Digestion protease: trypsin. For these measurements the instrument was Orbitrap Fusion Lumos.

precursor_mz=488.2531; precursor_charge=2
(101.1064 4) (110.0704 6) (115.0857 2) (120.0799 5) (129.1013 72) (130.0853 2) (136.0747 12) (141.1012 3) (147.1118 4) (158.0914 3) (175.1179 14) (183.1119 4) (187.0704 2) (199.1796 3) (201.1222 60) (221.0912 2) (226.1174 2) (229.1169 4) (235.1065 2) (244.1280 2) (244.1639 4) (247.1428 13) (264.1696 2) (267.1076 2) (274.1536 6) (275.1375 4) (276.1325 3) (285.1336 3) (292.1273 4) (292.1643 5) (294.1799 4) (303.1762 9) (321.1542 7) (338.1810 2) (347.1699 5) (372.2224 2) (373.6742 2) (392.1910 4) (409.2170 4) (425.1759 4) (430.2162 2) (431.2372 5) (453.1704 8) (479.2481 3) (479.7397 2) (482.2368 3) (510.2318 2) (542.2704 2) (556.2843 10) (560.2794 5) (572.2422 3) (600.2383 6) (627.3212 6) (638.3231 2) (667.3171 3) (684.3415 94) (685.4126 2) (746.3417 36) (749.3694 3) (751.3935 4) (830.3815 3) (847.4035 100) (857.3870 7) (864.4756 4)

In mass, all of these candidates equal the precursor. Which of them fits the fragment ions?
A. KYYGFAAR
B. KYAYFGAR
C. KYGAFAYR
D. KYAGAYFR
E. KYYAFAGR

C = KYGAFAYR. Count the b and y ions that match: 4 for A, 5 for B, 9 for C, 5 for D and 5 for E.

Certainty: 0.99
Matched peaks:
ion	m/z
a1	101.1064
imm(F)	120.0799
imm(Y)	136.0747
y1-17	158.0914
y1	175.1179
int(YG)	221.0912
int(AY)	235.1065
a2	264.1696
b2-18	274.1536
b2-17	275.1375
int(GAF)	276.1325
int(YGA)	292.1273
b2	292.1643
y2-17	321.1542
y2	338.1810
int(GAFA)	347.1699
y3-17	392.1910
y3	409.2170
prec-18(2+)	479.2481
prec-17(2+)	479.7397
y4	556.2843
y5	627.3212
b6	638.3231
y6-17	667.3171
y6	684.3415
y7-17	830.3815
y7	847.4035